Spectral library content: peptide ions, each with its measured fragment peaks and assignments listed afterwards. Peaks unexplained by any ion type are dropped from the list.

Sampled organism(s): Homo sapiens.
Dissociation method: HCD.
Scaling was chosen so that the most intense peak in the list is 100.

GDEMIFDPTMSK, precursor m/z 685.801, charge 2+
- m/z 102.055 intensiteit 24.4 "Imm-E"
- m/z 104.053 intensiteit 5.6 "Imm-M"
- m/z 120.081 intensiteit 18.1 "Imm-F"
- m/z 129.103 intensiteit 7.6 "y1-18"
- m/z 130.087 intensiteit 7.1 "y1-17"
- m/z 145.061 intensiteit 17.6 "a2"
- m/z 147.113 intensiteit 7.3 "y1"
- m/z 173.056 intensiteit 44.0 "b2"
- m/z 234.145 intensiteit 7.5 "y2"
- m/z 261.091 intensiteit 7.3 "int(EM)"
- m/z 274.104 intensiteit 6.3 "a3"
- m/z 302.099 intensiteit 88.2 "b3"
- m/z 365.185 intensiteit 8.3 "y3"
- m/z 433.139 intensiteit 31.8 "b4"
- m/z 563.287 intensiteit 78.0 "y5"
- m/z 678.313 intensiteit 25.5 "y6"
- m/z 825.381 intensiteit 100.0 "y7"
- m/z 938.469 intensiteit 48.0 "y8"
- m/z 1069.506 intensiteit 9.2 "y9"
Confidence: 0.99

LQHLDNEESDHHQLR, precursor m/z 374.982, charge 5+
- m/z 110.071 intensiteit 73.5 "Imm-H"
- m/z 175.119 intensiteit 35.7 "y1"
- m/z 225.123 intensiteit 24.4 "b2-17"
- m/z 253.093 intensiteit 13.3 "int(DH)"
- m/z 266.123 intensiteit 12.9 "int(QH)"
- m/z 277.164 intensiteit 25.7 "y4^2+"
- m/z 288.202 intensiteit 23.1 "y2"
- m/z 340.124 intensiteit 7.0 "int(SDH)"
- m/z 345.693 intensiteit 90.4 "y5^2+"
- m/z 379.207 intensiteit 22.6 "b3"
- m/z 394.197 intensiteit 15.2 "y6-18^2+"
- m/z 403.205 intensiteit 28.1 "y6^2+"
- m/z 416.262 intensiteit 60.7 "y3"
- m/z 425.703 intensiteit 11.1 "b7^2+"
- m/z 437.716 intensiteit 54.0 "y7-18^2+"
- m/z 446.722 intensiteit 95.3 "y7^2+"
- m/z 502.239 intensiteit 47.4 "y8-18^2+"
- m/z 511.248 intensiteit 16.3 "y8^2+"
- m/z 553.320 intensiteit 100.0 "y4"
- m/z 566.757 intensiteit 14.9 "y9-18^2+"
- m/z 591.252 intensiteit 18.8 "b10^2+"
- m/z 607.318 intensiteit 12.2 "b5"
- m/z 721.367 intensiteit 7.2 "b6"
Confidence: 0.99

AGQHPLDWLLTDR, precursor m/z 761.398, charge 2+
- m/z 110.073 intensiteit 37.7 "Imm-H"
- m/z 159.093 intensiteit 10.9 "Imm-W"
- m/z 175.121 intensiteit 20.9 "y1"
- m/z 326.176 intensiteit 4.8 "int(PLD)"
- m/z 366.192 intensiteit 31.3 "a4"
- m/z 391.198 intensiteit 7.6 "y3"
- m/z 394.186 intensiteit 31.2 "b4"
- m/z 504.282 intensiteit 6.3 "y4"
- m/z 564.814 intensiteit 2.9 "y9^2+"
- m/z 617.371 intensiteit 2.6 "y5"
- m/z 624.340 intensiteit 12.2 "y10-18^2+"
- m/z 633.343 intensiteit 12.9 "y10^2+"
- m/z 719.356 intensiteit 2.7 "b7"
- m/z 752.891 intensiteit 8.8 "precursor-17^2+"
- m/z 803.446 intensiteit 24.7 "y6"
- m/z 918.484 intensiteit 9.6 "y7"
- m/z 1031.564 intensiteit 6.4 "y8"
- m/z 1128.617 intensiteit 100.0 "y9"
- m/z 1265.689 intensiteit 7.7 "y10"
Confidence: 0.99

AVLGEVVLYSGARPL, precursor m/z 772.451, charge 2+
- m/z 136.077 intensiteit 8.0 "Imm-Y"
- m/z 143.120 intensiteit 30.6 "a2"
- m/z 171.115 intensiteit 47.6 "b2"
- m/z 187.073 intensiteit 6.2 "int(GE)"
- m/z 201.126 intensiteit 5.1 "int(EV-28)"
- m/z 229.120 intensiteit 5.6 "int(EV)"
- m/z 229.157 intensiteit 31.1 "y2"
- m/z 270.184 intensiteit 6.5 "int(VLG)"
- m/z 284.200 intensiteit 10.2 "b3"
- m/z 286.143 intensiteit 18.1 "int(GEV)"
- m/z 300.158 intensiteit 30.4 "int(LGE)"
- m/z 341.223 intensiteit 8.8 "b4"
- m/z 385.210 intensiteit 8.2 "int(GEVV)"
- m/z 399.228 intensiteit 20.0 "int(VLGE)"
- m/z 442.274 intensiteit 12.2 "a5"
- m/z 452.253 intensiteit 7.2 "b5-18"
- m/z 456.300 intensiteit 4.8 "y4"
- m/z 470.263 intensiteit 26.5 "b5"
- m/z 513.319 intensiteit 30.3 "y5"
- m/z 541.343 intensiteit 8.1 "a6"
- m/z 569.336 intensiteit 27.4 "b6"
- m/z 600.354 intensiteit 53.9 "y6"
- m/z 668.404 intensiteit 13.5 "b7"
- m/z 763.419 intensiteit 96.9 "y7"
- m/z 781.494 intensiteit 5.4 "b8"
- m/z 876.504 intensiteit 85.1 "y8"
- m/z 975.573 intensiteit 100.0 "y9"
- m/z 1074.640 intensiteit 40.6 "y10"
- m/z 1203.694 intensiteit 11.8 "y11"
- m/z 1260.711 intensiteit 40.5 "y12"
- m/z 1315.756 intensiteit 17.8 "b13"
- m/z 1373.797 intensiteit 16.6 "y13"
Confidence: 0.99